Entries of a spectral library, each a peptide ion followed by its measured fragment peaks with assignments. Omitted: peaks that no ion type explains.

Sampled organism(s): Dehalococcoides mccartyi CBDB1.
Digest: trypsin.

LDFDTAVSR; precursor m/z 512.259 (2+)
120.08 ; intensité 19 (immonium F)
175.12 ; intensité 4 (y1+)
201.12 ; intensité 30 (a2+)
229.12 ; intensité 38 (b2+)
235.11 ; intensité 8 (int. DF-CO)
262.15 ; intensité 12 (y2+)
263.10 ; intensité 8 (int. DF)
361.22 ; intensité 15 (y3+)
364.15 ; intensité 3 (int. FDT)
376.19 ; intensité 3 (b3+)
378.13 ; intensité 3 (int. DFD)
432.26 ; intensité 21 (y4+)
533.30 ; intensité 49 (y5+)
574.25 ; intensité 4 (b5-H2O+)
630.32 ; intensité 6 (y6-H2O+)
648.33 ; intensité 47 (y6+)
777.39 ; intensité 6 (y7-H2O+)
795.40 ; intensité 100 (y7+)
910.43 ; intensité 61 (y8+)
How sure: confident, 99%

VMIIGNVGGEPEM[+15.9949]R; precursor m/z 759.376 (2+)
203.12 ; intensité 28 (a2+)
231.12 ; intensité 43 (b2+)
344.20 ; intensité 54 (b3+)
384.22 ; intensité 11 (int. IGNV)
484.25 ; intensité 11 (y4-CH4SO+)
548.25 ; intensité 47 (y4+)
587.78 ; intensité 14 (y11++)
611.32 ; intensité 14 (b6-NH3+)
628.34 ; intensité 13 (b6+)
727.34 ; intensité 35 (y7-CH4SO+)
727.42 ; intensité 16 (b7+)
734.32 ; intensité 16 (y6+)
750.37 ; intensité 15 (precursor-H2O++)
791.34 ; intensité 100 (y7+)
826.41 ; intensité 9 (y8-CH4SO+)
890.40 ; intensité 25 (y8+)
953.48 ; intensité 11 (b10-NH3+)
997.47 ; intensité 24 (y10-CH4SO+)
1004.45 ; intensité 23 (y9+)
1061.47 ; intensité 88 (y10+)
1174.55 ; intensité 45 (y11+)
1287.64 ; intensité 11 (y12+)
How sure: confident, 99%

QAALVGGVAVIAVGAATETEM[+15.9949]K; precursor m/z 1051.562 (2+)
271.14 ; intensité 43 (b3+)
294.15 ; intensité 17 (y2+)
355.23 ; intensité 25 (int. AALV)
367.20 ; intensité 15 (b4-NH3+)
384.22 ; intensité 56 (b4+)
466.27 ; intensité 21 (b5-NH3+)
483.29 ; intensité 40 (b5+)
580.31 ; intensité 20 (b7-NH3+)
597.33 ; intensité 17 (b7+)
679.38 ; intensité 27 (b8-NH3+)
696.41 ; intensité 37 (b8+)
750.42 ; intensité 20 (b9-NH3+)
754.33 ; intensité 23 (y6+)
767.44 ; intensité 26 (b9+)
825.37 ; intensité 17 (y7+)
866.51 ; intensité 27 (b10+)
896.40 ; intensité 25 (y8+)
953.42 ; intensité 98 (y9+)
1042.56 ; intensité 52 (precursor-H2O++)
1059.54 ; intensité 24 (y11-CH4SO+)
1123.53 ; intensité 75 (y11+)
1172.62 ; intensité 20 (y12-CH4SO+)
1236.61 ; intensité 67 (y12+)
1335.68 ; intensité 45 (y13+)
1342.73 ; intensité 20 (y14-CH4SO+)
1406.72 ; intensité 86 (y14+)
1555.84 ; intensité 27 (y17-CH4SO+)
1562.80 ; intensité 33 (y16+)
1619.84 ; intensité 100 (y17+)
1718.90 ; intensité 34 (y18+)
How sure: confident, 99%